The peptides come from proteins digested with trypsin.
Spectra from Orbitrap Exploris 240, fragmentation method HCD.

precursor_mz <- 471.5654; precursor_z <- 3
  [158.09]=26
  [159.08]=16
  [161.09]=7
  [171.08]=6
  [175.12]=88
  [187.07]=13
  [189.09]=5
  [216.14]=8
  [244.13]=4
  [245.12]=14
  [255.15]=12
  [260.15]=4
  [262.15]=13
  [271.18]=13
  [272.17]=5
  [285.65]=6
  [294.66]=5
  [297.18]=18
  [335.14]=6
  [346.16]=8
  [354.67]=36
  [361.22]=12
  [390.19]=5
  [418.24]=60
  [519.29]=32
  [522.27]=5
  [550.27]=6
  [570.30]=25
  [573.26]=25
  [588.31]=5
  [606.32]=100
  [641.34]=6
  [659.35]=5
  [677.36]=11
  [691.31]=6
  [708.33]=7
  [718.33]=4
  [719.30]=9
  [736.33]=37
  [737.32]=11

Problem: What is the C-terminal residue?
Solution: R (arginine).

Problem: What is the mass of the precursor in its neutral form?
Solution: 1411.674 Da = 3 × (m/z − 1.00728).

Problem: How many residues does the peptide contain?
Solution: Its length is 14 residues.

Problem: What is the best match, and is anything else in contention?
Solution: {"ADSKGNYASTGVSR": "99%"}

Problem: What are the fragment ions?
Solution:
- y6, 606.32
- y1, 175.12
- y4, 418.24
- b7, 736.33
- y5, 519.29
- y1-NH3, 158.09
- y11++, 570.30
- b6, 573.26
- a2, 159.08
- y2-NH3, 245.12
- y2, 262.15
- b2, 187.07
- y3, 361.22
- y7, 677.36
- b7-NH3, 719.30
- internal SK, 216.14
- a7, 708.33
- internal ST-CO, 161.09
- internal ST-H2O, 171.08
- internal GNY, 335.14
- y6-H2O, 588.31
- y6-H2O++, 294.66
- y7-H2O, 659.35
- internal ST, 189.09
- y5++, 260.15
- b7-H2O, 718.33
- internal GVS, 244.13

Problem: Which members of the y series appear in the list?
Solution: y1, y2, y3, y4, y5, y6, y7 and y11.